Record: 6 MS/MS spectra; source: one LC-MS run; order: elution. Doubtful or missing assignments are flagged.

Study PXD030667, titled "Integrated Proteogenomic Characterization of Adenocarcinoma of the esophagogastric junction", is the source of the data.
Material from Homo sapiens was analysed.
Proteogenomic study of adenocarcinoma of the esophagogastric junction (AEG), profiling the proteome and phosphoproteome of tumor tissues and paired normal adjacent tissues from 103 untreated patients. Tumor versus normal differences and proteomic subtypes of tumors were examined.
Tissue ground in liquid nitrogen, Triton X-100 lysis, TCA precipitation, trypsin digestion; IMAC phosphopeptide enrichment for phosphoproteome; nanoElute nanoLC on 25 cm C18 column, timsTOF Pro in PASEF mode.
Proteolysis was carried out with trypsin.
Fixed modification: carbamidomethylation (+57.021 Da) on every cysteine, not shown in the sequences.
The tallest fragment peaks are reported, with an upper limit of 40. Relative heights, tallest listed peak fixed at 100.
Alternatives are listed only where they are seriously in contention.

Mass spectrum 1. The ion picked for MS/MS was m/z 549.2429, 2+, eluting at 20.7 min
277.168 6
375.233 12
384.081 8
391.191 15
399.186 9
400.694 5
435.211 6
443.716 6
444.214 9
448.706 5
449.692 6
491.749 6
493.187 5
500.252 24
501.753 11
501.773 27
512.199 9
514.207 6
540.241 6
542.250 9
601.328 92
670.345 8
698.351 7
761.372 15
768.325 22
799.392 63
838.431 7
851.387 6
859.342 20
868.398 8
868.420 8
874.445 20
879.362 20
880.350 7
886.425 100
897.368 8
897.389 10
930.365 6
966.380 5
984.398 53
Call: ISES[Phospho]PEVTR (0.99)
Peak identities: y(8)-H3PO4 = 886.43 | y(5) = 601.33 | y(7)-H3PO4 = 799.39 | y(8) = 984.40 | precursor-H3PO4^2 = 500.25 | y(6) = 768.33 | y(7)-H2O = 879.36 | y(3) = 375.23 | b(4)-H3PO4 = 399.19 | internal SES[Phospho] = 384.08 | y(7) = 897.37 | y(6)-H3PO4 = 670.35 | y(8)-H3PO4^2 = 443.72 | precursor-H2O^2 = 540.24 | y(8)-H2O = 966.38

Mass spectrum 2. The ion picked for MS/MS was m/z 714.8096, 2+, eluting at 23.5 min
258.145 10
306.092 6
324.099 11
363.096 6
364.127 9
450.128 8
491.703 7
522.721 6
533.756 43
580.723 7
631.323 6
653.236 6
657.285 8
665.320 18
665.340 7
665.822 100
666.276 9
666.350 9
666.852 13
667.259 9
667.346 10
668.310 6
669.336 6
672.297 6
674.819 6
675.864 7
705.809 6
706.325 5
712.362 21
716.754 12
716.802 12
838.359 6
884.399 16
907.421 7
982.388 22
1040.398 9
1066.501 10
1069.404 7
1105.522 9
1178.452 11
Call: RS[Phospho]PGLCSDSLEK (0.90)
Peak identities: precursor-H3PO4^2 = 665.82 | y(2)-H2O = 258.15 | b(9) = 1040.40 | y(10) = 1105.52 | internal CSDS = 450.13 | internal CSD = 363.10 | y(7) = 838.36 | b(2)-H2O = 306.09 | precursor-H2O^2 = 705.81

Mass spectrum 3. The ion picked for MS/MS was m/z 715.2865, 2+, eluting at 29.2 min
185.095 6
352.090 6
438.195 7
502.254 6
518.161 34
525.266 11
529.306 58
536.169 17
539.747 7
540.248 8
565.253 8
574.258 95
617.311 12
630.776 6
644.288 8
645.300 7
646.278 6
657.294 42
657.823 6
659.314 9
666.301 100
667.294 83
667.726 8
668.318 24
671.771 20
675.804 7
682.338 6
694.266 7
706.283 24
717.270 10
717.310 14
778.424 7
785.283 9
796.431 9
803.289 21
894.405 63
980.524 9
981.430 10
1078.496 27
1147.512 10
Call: SPS[Phospho]PSPTS[Phospho]PGSLR (0.85); else SPS[Phospho]PSPT[Phospho]SPGSLR (0.10)
Peak identities (first sequence): precursor-H3PO4^2 = 666.30 | y(11)-H3PO4^2 = 574.26 | y(8) = 894.41 | y(5) = 529.31 | b(5)-H2O = 518.16 | y(10) = 1078.50 | precursor-H2O^2 = 706.28 | b(8)-H3PO4 = 803.29 | y(12)^2 = 671.77 | b(5) = 536.17 | y(11)-H3PO4 = 1147.51 | y(9) = 981.43 | y(10)-H3PO4 = 980.52 | y(8)-H3PO4 = 796.43 | y(10)^2 13C = 540.25 | b(5)-H3PO4 = 438.20 | y(10)^2 = 539.75 | b(3) = 352.09 | b(2) = 185.10

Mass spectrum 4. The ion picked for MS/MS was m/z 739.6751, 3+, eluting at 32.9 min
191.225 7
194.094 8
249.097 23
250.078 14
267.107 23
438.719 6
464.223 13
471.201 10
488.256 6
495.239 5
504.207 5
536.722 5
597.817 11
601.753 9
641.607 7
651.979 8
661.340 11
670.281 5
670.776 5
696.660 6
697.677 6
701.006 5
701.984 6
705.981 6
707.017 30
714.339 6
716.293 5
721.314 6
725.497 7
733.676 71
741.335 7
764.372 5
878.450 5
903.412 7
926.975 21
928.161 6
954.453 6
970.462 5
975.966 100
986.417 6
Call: EHPGRPPSS[Phospho]PTDATIGQYVK (0.45); else EHPGRPPS[Phospho]SPTDATIGQYVK (0.10)
Peak identities (first sequence): y(18)^2 = 975.97 | precursor-H2O^3 = 733.68 | precursor-H3PO4^3 = 707.02 | b(2)-H2O = 249.10 | b(2) = 267.11 | y(18)-H3PO4^2 = 926.98 | b(9)-H3PO4^2 = 464.22 | b(18)^2 = 986.42 | b(9)-H2O^2 = 504.21 | y(17)-H3PO4^2 = 878.45

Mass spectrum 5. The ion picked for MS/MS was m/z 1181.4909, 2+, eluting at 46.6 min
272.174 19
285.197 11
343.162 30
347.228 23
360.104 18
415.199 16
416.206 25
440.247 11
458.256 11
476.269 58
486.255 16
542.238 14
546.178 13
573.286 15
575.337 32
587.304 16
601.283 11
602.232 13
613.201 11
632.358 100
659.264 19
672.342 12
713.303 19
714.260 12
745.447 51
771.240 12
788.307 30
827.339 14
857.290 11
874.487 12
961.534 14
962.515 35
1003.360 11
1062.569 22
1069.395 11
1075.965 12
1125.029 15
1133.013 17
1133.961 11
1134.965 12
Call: IWDEDEES[Phospho]TDTSEIGVETVK (0.75); else IWDEDEEST[Phospho]DTSEIGVETVK (0.20)
Peak identities (first sequence): y(6) = 632.36 | y(4) = 476.27 | y(7) = 745.45 | y(5) = 575.34 | b(6) = 788.31 | y(3) = 347.23 | y(10) = 1062.57 | a(2) = 272.17 | b(5) = 659.26 | internal DED = 360.10 | b(3) = 415.20 | y(9) = 961.53 | y(8) = 874.49 | y(19)-H3PO4^2 = 1075.97 | y(4)-H2O = 458.26

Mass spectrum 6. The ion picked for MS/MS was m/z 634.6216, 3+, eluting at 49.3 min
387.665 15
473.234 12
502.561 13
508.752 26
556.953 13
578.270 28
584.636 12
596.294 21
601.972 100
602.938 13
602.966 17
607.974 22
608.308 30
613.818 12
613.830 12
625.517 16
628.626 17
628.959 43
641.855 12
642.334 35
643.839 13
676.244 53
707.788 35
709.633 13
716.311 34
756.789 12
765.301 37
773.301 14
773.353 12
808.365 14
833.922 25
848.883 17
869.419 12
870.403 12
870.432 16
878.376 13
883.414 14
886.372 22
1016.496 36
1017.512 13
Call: HS[Phospho]NSLGPIFDHEDLLK (0.55); else HSNS[Phospho]LGPIFDHEDLLK (0.45)
Peak identities (first sequence): precursor-H3PO4^3 = 601.97 | b(6) = 676.24 | precursor-NH3^3 = 628.96 | b(13)^2 = 765.30 | y(8) = 1016.50 | y(11)^2 = 642.33 | b(12)^2 = 707.79 | b(13)-H3PO4^2 = 716.31 | b(6)-H3PO4 = 578.27 | y(8)^2 = 508.75 | y(15)-H3PO4^2 = 833.92 | b(8) = 886.37 | precursor-H2O^3 = 628.63 | b(7) = 773.30 | b(15)^2 = 878.38 | internal PIFD = 473.23 | y(7) = 869.42 | b(13)-NH3^2 = 756.79 | y(10)^2 = 613.83